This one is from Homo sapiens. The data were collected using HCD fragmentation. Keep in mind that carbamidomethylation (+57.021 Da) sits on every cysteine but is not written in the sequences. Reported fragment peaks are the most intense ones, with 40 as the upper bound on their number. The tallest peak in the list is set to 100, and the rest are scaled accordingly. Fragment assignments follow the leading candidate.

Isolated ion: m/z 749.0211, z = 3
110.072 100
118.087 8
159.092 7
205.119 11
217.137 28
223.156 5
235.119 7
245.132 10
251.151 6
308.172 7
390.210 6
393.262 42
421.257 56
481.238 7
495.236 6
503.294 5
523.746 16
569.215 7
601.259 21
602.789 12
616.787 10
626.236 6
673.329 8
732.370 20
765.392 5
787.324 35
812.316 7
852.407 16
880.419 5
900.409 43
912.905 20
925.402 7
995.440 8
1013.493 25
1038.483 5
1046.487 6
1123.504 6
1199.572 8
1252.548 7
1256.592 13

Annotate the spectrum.
y1 +V (118.09); y2 +S (205.12); y6 (601.26); y8 +GE (787.32); y9 +L (900.41); y10 +I (1013.49); y11 +W (1199.57); y12 +G (1256.59); y17^2+ (912.91); b4 (421.26); b8 (852.41); b9^2+ +H (495.24); b10 +G (1046.49); b10^2+ (523.75); b11^2+ +W (616.79); b12^2+ +I (673.33); a4 (393.26); internal-IH-CO (223.16); internal-HP (235.12); internal-IH (251.15); internal-GIH (308.17); internal-PSSCH (569.22); internal-PSSCHG (626.24); Imm-H (110.07); Imm-W (159.09)

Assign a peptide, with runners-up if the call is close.
LGIHPSSCHGWILGEHGDSSV
Estimated probability: 99%

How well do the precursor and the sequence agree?
The computed m/z is 749.0200; the error is therefore +1.5 ppm.